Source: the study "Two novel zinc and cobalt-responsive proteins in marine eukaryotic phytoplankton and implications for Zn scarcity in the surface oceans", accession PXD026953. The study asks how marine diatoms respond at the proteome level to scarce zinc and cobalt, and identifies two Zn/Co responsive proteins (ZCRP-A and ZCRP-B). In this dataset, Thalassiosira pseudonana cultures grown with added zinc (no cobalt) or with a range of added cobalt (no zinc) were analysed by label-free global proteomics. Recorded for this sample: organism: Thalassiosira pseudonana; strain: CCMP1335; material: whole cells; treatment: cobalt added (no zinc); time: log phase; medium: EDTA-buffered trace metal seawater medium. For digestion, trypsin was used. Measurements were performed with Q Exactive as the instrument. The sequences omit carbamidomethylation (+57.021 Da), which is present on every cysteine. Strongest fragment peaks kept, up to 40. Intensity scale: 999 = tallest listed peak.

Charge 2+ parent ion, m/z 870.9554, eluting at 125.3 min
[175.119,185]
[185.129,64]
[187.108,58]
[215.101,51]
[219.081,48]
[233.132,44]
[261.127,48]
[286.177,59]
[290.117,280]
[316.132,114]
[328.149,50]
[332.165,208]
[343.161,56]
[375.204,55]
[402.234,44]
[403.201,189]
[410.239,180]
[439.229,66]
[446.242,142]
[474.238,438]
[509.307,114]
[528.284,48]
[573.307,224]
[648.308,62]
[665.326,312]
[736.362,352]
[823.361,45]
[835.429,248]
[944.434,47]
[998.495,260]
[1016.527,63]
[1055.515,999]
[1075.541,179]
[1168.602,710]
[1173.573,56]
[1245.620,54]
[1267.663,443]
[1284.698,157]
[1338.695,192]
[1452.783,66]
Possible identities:
* AAM(ox)LAVLGYVAPETYR 0.99
PTMs: oxidation on M3
Elemental formula: C79H125N19O23S
Calculated mass: 1739.8916 Da
Error: +2.6 ppm
Explained intensity: 83%
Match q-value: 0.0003
Observed mass: 1739.896 Da
Assigned peaks:
175.119 y1
439.229 y3
665.326 y5
736.362 y6
835.429 y7
998.495 y8
1055.515 y9
1168.602 y10
1267.663 y11
1338.695 y12
290.117 b3
403.201 b4
474.238 b5
573.307 b6
410.239 b5-CH4SO
509.307 b6-CH4SO
375.204 a4
446.242 a5
185.129 int LA
219.081 int AM(ox)
233.132 int M(ox)L-CO
261.127 int M(ox)L
328.149 int PET
332.165 int AM(ox)L